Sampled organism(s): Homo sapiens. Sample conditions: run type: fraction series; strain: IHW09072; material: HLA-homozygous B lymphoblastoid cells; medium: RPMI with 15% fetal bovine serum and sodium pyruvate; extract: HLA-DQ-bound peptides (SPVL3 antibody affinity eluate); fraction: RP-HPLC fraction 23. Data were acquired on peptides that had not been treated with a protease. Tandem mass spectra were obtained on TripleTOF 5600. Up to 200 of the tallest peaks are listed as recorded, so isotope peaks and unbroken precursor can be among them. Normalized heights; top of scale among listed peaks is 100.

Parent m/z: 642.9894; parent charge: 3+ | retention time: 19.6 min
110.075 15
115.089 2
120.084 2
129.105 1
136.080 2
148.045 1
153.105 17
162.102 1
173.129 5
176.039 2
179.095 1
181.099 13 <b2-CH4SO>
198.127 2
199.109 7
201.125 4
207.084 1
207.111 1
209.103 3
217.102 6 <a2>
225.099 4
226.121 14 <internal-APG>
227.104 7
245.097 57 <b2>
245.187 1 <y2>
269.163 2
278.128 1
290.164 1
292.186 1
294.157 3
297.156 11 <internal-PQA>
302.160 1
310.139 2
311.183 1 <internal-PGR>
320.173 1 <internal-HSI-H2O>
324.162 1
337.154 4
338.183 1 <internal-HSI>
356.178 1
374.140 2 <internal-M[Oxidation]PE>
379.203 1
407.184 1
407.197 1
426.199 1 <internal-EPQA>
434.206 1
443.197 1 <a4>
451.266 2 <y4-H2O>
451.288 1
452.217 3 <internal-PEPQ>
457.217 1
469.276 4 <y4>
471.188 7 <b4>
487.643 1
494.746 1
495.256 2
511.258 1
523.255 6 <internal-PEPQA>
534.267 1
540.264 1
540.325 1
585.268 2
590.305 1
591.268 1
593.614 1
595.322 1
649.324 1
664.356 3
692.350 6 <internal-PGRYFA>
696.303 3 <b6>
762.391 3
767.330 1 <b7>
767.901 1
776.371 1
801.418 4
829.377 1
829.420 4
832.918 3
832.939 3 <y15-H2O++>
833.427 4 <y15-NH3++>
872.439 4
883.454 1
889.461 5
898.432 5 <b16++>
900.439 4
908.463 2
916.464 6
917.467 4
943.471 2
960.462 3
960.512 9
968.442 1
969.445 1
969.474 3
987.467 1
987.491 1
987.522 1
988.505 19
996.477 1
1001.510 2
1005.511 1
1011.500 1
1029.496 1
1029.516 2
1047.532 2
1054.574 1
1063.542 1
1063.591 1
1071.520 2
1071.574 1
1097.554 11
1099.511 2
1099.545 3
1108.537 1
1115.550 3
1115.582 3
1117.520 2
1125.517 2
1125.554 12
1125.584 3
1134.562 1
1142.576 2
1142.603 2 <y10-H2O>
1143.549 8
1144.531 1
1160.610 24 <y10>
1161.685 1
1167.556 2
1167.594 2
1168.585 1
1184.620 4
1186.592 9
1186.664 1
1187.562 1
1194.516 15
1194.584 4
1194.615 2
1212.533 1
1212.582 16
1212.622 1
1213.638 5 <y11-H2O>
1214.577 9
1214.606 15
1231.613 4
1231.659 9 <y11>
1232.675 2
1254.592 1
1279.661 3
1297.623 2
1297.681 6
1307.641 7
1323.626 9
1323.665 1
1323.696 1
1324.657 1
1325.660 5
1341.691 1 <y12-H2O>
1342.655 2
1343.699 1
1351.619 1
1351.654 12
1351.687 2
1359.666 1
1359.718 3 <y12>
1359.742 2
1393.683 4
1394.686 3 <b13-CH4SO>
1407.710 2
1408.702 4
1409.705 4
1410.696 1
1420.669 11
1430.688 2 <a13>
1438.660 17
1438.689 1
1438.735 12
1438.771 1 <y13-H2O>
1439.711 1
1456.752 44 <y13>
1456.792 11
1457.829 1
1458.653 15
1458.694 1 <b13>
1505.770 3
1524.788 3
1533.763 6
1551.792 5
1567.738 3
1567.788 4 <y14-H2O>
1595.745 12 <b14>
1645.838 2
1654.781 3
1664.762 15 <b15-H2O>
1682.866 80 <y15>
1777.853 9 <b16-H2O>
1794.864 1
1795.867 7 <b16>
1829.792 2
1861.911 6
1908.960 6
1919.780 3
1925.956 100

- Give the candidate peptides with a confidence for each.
  PM[Oxidation]PEPQAPGRYFAHSIL
Conf.: 0.99

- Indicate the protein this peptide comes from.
  Immunoglobulin heavy constant mu (IGHM, P01871), residues 382 to 398; number of other genes with the same peptide: 1.

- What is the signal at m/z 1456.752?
  m/z 1456.752 corresponds to y13, i.e. the last 13 residues (PQAPGRYFAHSIL), charge 1+.